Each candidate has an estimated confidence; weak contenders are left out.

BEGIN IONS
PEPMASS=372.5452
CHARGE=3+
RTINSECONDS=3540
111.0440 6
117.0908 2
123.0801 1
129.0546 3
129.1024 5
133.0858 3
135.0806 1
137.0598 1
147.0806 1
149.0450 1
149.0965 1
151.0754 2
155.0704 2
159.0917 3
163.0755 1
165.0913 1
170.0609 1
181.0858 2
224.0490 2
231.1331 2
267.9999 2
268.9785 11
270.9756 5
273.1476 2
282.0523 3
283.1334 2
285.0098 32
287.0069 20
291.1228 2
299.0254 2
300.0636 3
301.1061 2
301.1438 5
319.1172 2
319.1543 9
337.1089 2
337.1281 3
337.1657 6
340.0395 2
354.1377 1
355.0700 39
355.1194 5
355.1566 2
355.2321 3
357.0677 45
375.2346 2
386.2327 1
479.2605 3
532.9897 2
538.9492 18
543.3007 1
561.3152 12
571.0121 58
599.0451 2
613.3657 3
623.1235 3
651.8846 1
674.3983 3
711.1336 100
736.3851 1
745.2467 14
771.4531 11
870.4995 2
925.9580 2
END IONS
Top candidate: SEKPLWRTV (90%)
Monoisotopic mass: 1114.6135 Da
Precursor mass error: +0.2 ppm
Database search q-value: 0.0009
Precursor neutral mass: 1114.614 Da
Explained peaks:
W immonium 159.0917
y3 375.2346
y6++ 386.2327
y4-H2O 543.3007
y4 561.3152
y5 674.3983
y6 771.4531

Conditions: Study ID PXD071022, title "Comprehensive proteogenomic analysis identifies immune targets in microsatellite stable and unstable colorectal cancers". The sample under study is from Homo sapiens. Recorded for this sample: material: primary tumor tissue (large intestine); clinical group: mucinous adenocarcinoma; extract: HLA class I peptides (W6/32 immunoprecipitation). There was no protease digestion in this experiment. Tandem mass spectra were obtained on Orbitrap Ascend.